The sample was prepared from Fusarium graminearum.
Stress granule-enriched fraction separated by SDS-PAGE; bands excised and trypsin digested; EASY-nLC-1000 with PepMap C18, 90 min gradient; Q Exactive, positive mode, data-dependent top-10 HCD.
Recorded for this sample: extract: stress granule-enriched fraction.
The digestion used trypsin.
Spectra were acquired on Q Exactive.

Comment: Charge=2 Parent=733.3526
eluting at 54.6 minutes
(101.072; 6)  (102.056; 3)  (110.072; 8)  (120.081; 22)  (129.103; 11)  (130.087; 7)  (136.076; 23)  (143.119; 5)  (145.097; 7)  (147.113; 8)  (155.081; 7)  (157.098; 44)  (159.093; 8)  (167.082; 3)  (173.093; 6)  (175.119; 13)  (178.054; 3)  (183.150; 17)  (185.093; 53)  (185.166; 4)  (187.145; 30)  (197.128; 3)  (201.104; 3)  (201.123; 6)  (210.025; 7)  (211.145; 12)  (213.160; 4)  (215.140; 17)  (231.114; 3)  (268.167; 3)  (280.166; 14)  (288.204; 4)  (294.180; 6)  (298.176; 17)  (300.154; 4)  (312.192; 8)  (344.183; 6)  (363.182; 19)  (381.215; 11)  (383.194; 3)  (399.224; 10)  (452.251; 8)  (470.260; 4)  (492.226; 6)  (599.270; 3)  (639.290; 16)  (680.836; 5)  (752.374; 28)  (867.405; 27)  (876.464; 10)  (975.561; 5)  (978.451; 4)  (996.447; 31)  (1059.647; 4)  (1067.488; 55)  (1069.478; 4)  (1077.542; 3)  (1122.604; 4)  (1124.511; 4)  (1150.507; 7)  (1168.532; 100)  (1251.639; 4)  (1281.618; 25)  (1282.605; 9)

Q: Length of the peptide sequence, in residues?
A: Residues: 13.

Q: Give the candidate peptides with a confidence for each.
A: SPITAEDLFEGMR (very strong, 99%)

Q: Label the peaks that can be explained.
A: 102.056: Imm-E, 120.081: Imm-F, 145.097: int TA-CO, 155.081: int TA-H2O, 157.098: a_2, 167.082: b_2-H2O, 173.093: int TA, 175.119: y_1, 183.150: int PI-CO, 185.093: b_2, 187.145: int IT-CO, 197.128: int IT-H2O, 211.145: int PI, 215.140: int IT, 280.166: b_3-H2O, 294.180: int PIT-H2O, 298.176: b_3, 312.192: int PIT, 363.182: y_3, 381.215: b_4-H2O, 399.224: b_4, 452.251: b_5-H2O, 470.260: b_5, 492.226: y_4, 639.290: y_5, 680.836: y_12-H2O^2+, 752.374: y_6, 867.405: y_7, 996.447: y_8, 1067.488: y_9, 1168.532: y_10, 1281.618: y_11

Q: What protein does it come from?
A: Deoxyhypusine synthase (FUG_LOCUS431682, A0A4U9F7E9, Gibberella zeae), residues 40 to 52 (shared; other genes: 1).

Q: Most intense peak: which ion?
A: Identity of m/z 1168.532: y_10 - the last 10 residues (TAEDLFEGMR), charge 1+.

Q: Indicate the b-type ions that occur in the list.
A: b2, b3, b4 and b5.

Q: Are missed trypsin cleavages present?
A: Missed cleavages: none.